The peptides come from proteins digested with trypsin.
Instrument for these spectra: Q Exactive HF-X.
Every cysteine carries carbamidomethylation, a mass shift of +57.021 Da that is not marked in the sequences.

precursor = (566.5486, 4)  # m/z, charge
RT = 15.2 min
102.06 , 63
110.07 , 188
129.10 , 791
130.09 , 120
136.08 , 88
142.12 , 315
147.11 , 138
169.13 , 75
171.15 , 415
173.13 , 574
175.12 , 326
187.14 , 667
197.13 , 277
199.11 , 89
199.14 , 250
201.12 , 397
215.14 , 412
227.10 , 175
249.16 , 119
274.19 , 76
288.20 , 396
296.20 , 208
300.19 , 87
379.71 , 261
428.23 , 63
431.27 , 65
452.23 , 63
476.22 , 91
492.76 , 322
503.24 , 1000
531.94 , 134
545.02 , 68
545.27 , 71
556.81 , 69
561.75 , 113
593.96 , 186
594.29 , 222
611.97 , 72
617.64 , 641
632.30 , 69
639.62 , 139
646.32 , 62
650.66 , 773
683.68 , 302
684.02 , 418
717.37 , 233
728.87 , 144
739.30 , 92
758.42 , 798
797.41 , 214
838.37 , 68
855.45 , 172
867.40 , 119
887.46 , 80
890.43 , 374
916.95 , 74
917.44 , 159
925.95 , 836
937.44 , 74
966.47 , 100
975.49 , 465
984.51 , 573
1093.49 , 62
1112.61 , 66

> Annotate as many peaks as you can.
175.12 y1 +R, 431.27 y3 +QK, 758.42 y6 +PTE, 379.71 y6 2+, 887.46 y7 +E, 984.51 y8 +P, 492.76 y8 2+, 1112.61 y9 +K, 556.81 y9 2+, 728.87 y12 2+ +NTE, 797.41 y13 2+ +H, 531.94 y13 3+, 890.43 y15 2+ +GE, 593.96 y15 3+, 925.95 y16 2+ +A, 617.64 y16 3+, 975.49 y17 2+ +V, 650.66 y17 3+, 683.68 y18 3+ +V, 717.37 y19 3+ +T, 215.14 b2 +IT, 917.44 y16-NH3 2+, 197.13 b2-H2O, 296.20 b3-H2O, 187.14 a2, 171.15 int VV-CO, 173.13 int TV-CO, 199.11 int PT, 199.14 int VV, 201.12 int TV, 227.10 int PE, 300.19 int TVV, 102.06 imm. E, 110.07 imm. H, 594.29 y15 3+ isotope, 684.02 y18 3+ isotope

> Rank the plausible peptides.
ITVVAGEHNTEKPEPTEQKR, probability 0.99

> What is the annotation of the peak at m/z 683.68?
Ion y18 3+ is the peak at m/z 683.68: the last 18 residues (VVAGEHNTEKPEPTEQKR), charge 3+.